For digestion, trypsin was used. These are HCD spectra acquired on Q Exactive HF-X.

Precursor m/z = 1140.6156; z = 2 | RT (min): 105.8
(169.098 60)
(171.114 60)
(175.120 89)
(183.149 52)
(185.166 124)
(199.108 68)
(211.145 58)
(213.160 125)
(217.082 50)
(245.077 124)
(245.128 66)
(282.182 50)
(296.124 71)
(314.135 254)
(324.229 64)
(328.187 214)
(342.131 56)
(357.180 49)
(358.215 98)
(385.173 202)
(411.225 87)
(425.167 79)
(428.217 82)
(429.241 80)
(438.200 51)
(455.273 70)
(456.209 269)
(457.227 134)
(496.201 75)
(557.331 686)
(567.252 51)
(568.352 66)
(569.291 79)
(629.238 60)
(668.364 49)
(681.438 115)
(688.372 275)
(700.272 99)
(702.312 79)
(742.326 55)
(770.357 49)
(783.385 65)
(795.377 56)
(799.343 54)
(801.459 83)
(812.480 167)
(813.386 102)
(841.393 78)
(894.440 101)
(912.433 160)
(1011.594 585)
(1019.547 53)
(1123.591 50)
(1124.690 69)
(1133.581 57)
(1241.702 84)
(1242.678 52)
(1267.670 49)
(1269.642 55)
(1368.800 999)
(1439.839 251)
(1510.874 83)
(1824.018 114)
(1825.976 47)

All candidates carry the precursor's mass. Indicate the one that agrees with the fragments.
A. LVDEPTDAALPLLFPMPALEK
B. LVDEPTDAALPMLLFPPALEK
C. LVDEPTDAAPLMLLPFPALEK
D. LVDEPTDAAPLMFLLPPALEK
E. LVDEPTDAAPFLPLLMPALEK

E fits best. Tally of matched b and y ions: 12 for A, 12 for B, 12 for C, 11 for D and 15 for E.

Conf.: firm
Ions assigned: 1368.800 -> y12, 557.331 -> y5, 1011.594 -> y9, 688.372 -> y6, 456.209 -> int(PTDAA), 314.135 -> int(PTD), 1439.839 -> y13, 328.187 -> b3, 385.173 -> int(PTDA), 912.433 -> b9, 457.227 -> b4, 213.160 -> b2, 185.166 -> a2, 245.077 -> int(DE), 681.438 -> int(PFLPLL), 1824.018 -> y17, 358.215 -> int(PFL), 411.225 -> int(PALE), 1510.874 -> y14, 801.459 -> y7, 841.393 -> b8, 296.124 -> int(PTD-18), 455.273 -> int(PLLM), 199.108 -> int(PT), 568.352 -> int(PFLPL), 245.128 -> int(PF), 324.229 -> int(LPL), 169.098 -> int(AP), 171.114 -> int(PT-28), 211.145 -> int(LP), 342.131 -> int(DEP), 1269.642 -> b12, 183.149 -> int(LP-28), 217.082 -> int(TD), 282.182 -> int(PAL), 770.357 -> b7